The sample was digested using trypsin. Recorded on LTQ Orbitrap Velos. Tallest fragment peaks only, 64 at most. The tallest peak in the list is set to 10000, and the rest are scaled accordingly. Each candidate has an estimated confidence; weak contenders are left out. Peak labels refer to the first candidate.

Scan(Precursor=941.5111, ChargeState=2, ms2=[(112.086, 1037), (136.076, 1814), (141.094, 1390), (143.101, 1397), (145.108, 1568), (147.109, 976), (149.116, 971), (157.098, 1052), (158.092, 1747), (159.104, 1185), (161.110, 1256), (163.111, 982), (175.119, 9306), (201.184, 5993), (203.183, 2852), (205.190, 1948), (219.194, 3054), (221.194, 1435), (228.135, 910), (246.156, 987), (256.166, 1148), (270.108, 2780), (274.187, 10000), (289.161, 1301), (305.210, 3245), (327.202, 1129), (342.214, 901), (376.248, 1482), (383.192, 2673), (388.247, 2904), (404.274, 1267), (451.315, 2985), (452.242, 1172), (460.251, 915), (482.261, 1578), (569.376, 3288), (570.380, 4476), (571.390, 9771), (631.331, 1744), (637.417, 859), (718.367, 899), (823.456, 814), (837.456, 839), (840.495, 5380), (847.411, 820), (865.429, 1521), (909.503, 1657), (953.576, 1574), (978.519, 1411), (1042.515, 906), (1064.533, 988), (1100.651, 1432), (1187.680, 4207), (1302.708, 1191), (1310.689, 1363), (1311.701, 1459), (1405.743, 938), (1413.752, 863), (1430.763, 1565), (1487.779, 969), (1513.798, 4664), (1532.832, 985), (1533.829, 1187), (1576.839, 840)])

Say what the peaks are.
- y1 +R, 175.12
- y2 +A, 246.16
- y5 +LVL, 571.39
- y8 +PGD, 840.50
- y9 +L, 953.58
- y10 +F, 1100.65
- y11 +S, 1187.68
- y12 +D, 1302.71
- y13 +Q, 1430.76
- b1 +[+304.2054]-M[+15.9949], 452.24
- b6, 1042.52
- y1-NH3, 158.09
- y3-NH3, 342.21
- y13-NH3, 1413.75
- b3-CH4SO, 631.33
- b4-CH4SO, 718.37
- b6-CH4SO, 978.52
- prec-CH4SO^2, 909.50
- internal PGD, 270.11
- internal LPGD, 383.19
- internal PGDLV, 482.26
- imm R-NH3, 112.09
- intact tag, 305.21

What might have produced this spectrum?
[+304.2054]-M[+15.9949]QDSFLPGDLVLAR, high, 99%

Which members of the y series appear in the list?
y1, y2, y5, y8, y9, y10, y11, y12 and y13.